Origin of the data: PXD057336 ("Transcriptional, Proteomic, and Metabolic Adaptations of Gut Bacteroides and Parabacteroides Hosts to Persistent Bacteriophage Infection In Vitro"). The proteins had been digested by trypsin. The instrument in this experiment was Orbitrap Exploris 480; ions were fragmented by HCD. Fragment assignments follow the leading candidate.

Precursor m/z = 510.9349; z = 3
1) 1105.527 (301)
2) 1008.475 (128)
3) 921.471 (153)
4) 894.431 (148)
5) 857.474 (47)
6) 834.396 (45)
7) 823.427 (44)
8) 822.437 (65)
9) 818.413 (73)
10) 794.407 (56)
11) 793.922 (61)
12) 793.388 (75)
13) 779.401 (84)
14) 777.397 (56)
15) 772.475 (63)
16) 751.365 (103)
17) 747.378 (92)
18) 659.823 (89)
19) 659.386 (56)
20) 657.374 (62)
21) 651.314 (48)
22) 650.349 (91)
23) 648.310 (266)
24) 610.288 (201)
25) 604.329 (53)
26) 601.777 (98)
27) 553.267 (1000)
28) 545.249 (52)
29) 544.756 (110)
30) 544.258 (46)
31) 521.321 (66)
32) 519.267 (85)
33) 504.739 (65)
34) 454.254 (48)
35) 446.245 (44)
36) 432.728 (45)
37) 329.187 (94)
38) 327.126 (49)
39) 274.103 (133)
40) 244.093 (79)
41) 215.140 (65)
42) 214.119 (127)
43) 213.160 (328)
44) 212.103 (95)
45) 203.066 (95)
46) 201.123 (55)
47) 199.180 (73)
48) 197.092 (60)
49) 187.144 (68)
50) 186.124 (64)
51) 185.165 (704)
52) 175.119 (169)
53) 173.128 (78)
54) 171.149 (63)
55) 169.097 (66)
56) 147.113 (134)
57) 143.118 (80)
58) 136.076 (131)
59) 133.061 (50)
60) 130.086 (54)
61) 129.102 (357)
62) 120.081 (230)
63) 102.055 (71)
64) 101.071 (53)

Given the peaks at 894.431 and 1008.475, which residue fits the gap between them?
Difference 114.044, in line with asparagine (N) (residue mass 114.043).

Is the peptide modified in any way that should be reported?
None to report.

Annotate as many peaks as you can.
175.12 y1 | 521.32 y4 | 779.40 y6 | 894.43 y7 | 1008.48 y8 | 504.74 y8²⁺ | 1105.53 y9 | 553.27 y9²⁺ | 610.29 y10²⁺ | 659.82 y11²⁺ | 213.16 b2 | 544.26 y9-H2O²⁺ | 544.76 y9-NH3²⁺ | 601.78 y10-NH3²⁺ | 651.31 y11-NH3²⁺ | 185.17 a2 | 186.12 int VN-CO | 212.10 int NP | 214.12 int VN | 102.06 Imm-E | 120.08 Imm-F

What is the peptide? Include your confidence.
LVVNPNDEEAFKR
ID confidence: 99%

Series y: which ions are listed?
y1, y4, y6, y7, y8, y9, y10 and y11.

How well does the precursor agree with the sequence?
The expected m/z is 510.9352, making the error -0.6 ppm.

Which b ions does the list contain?
b2.